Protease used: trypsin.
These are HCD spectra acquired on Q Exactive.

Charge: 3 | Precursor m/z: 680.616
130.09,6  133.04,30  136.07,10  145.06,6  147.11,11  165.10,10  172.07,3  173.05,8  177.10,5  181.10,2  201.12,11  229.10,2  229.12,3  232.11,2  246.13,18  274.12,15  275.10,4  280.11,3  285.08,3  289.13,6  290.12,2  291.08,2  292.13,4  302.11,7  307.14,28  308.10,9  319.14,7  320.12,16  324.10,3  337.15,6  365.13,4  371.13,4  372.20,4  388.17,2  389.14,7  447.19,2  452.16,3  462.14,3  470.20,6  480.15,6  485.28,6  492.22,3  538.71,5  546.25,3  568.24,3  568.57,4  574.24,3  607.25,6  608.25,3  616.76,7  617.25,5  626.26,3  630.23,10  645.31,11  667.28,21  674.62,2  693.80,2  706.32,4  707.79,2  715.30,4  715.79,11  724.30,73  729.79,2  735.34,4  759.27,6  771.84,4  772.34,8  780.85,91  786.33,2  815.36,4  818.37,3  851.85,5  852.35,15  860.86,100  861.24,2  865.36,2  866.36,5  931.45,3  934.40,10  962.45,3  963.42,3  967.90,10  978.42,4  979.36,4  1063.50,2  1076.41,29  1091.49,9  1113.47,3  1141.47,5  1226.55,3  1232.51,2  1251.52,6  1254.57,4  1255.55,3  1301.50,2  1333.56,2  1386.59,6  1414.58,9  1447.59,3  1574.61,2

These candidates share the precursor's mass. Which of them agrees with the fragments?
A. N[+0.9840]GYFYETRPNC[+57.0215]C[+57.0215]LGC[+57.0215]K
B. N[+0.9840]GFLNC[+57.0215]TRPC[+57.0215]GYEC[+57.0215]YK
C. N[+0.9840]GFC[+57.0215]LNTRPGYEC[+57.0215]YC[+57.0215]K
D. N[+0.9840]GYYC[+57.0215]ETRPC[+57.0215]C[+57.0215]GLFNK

The answer is C.

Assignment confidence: 98%
Labelled peaks:
- y1, 147.11
- y2, 307.14
- y3, 470.20
- y4, 630.23
- y5, 759.27
- y7, 979.36
- y8, 1076.41
- y8++, 538.71
- y9, 1232.51
- y9++, 616.76
- y10, 1333.56
- y10++, 667.28
- y11, 1447.59
- y11++, 724.30
- y12++, 780.85
- y13++, 860.86
- y13+++, 574.24
- y14++, 934.40
- b2, 173.05
- b3, 320.12
- b4, 480.15
- y1-NH3, 130.09
- y2-H2O, 289.13
- y2-NH3, 290.12
- y5-H2O++, 371.13
- y9-NH3++, 608.25
- y11-H2O++, 715.30
- y11-NH3++, 715.79
- y12-H2O++, 771.84
- y12-NH3++, 772.34
- y13-H2O++, 851.85
- y13-NH3++, 852.35
- b3-H2O, 302.11
- b4-H2O, 462.14
- a2, 145.06
- a3, 292.13
- a4, 452.16
- int(C[+57.0215]L-CO), 246.13
- int(C[+57.0215]L), 274.12
- int(FC[+57.0215]-CO), 280.11
- int(FC[+57.0215]), 308.10
- int(C[+57.0215]Y), 324.10
- int(GFC[+57.0215]), 365.13
- int(NTR), 372.20
- int(PGYE), 447.19
- int(LNTR), 485.28
- imm(C(cam)), 133.04
- imm(Y), 136.07